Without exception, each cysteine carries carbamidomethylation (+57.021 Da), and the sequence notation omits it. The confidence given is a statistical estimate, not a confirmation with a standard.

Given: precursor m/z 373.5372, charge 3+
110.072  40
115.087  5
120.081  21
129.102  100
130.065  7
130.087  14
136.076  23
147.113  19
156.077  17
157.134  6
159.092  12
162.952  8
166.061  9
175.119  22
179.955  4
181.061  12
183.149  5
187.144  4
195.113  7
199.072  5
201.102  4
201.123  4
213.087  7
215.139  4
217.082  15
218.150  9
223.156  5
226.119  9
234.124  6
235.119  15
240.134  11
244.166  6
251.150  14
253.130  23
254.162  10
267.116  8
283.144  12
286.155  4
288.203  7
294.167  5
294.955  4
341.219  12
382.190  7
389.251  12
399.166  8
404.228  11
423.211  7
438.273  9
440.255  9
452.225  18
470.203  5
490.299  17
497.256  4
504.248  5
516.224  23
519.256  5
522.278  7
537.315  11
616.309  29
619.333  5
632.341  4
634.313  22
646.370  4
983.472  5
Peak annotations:
175.119: y1 +R
288.203: y2 +I
389.251: y3 +T
490.299: y4 +T
254.162: b2 +RP
201.102: b3(2+) +M[Oxidation]
516.224: b4 +D
452.225: b4-CH4SO
Assignment: RPM[Oxidation]DLTTIR
Probability: 0.90
Other candidates: none in contention
Mods: oxidation on M3
Elemental formula: C46H83N15O15S
Calculated mass: 1117.5914 Da
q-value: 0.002
Precursor neutral mass: 1117.590 Da

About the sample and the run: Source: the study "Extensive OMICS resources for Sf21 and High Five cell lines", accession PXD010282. Species listed for the study: Spodoptera frugiperda and Trichoplusia ni. Sample details: strain: Sf21; material: cells; extract: tryptic peptides, high pH reversed-phase prefractionated; method: MaxQuant Andromeda peak list, HCD FTMS. Proteins were cut into peptides with trypsin. Charge deconvolution was applied to those fragments whose charge was readable.